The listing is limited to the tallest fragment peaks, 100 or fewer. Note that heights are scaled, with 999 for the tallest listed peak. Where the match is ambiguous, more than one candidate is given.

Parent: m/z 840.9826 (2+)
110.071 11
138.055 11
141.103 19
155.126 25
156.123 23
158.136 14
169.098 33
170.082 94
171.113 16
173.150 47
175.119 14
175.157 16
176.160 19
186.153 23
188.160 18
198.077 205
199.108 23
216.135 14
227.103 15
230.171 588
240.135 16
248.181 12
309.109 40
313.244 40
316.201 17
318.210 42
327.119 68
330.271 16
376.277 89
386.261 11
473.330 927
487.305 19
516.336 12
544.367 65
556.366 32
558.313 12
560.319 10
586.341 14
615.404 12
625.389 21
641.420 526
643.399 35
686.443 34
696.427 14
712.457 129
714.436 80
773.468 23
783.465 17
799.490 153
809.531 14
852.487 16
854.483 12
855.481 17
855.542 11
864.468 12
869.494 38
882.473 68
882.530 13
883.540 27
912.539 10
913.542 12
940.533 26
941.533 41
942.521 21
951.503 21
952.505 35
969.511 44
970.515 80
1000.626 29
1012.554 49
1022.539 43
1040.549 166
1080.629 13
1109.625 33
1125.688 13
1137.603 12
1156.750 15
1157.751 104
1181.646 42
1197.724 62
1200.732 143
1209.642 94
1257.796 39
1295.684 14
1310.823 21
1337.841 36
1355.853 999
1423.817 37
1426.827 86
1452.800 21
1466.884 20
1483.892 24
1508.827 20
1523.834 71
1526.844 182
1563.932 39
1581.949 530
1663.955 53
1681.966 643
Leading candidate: [+229.1629]-PEPTK[+100.0160]SAPAPK[+229.1629]
Confidence: 0.60
Not ruled out: another sequence or form 0.40
Neutral mass: 1679.951 Da
Interpreted peaks:
- 230.171: whole tag
- 240.135: internal APA
- 376.277: y1+
- 473.330: y2+
- 544.367: y3+
- 641.420: y4+
- 712.457: y5+
- 799.490: y6+
- 854.483: a5+
- 864.468: b5-H2O+
- 882.473: b5+
- 951.503: b6-H2O+
- 969.511: b6+
- 1012.554: a7+
- 1022.539: b7-H2O+
- 1040.549: b7+
- 1137.603: b8+

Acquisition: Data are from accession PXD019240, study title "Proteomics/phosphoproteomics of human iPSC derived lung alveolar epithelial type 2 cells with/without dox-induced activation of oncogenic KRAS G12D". The sample under study is from Homo sapiens. Sample conditions: strain: iPSC line with NKX2-1 GFP and SFTPC tdTomato reporters; material: iPSC-derived alveolar epithelial type 2 cells; genotype: doxycycline-inducible KRAS G12D in AAVS1; extract: whole proteome; tmt mix: doxycycline vs vehicle. Cleaved with trypsin. Instrument of acquisition: Q Exactive HF-X. Where isotope peaks gave a fragment's charge, it was converted to its singly charged m/z.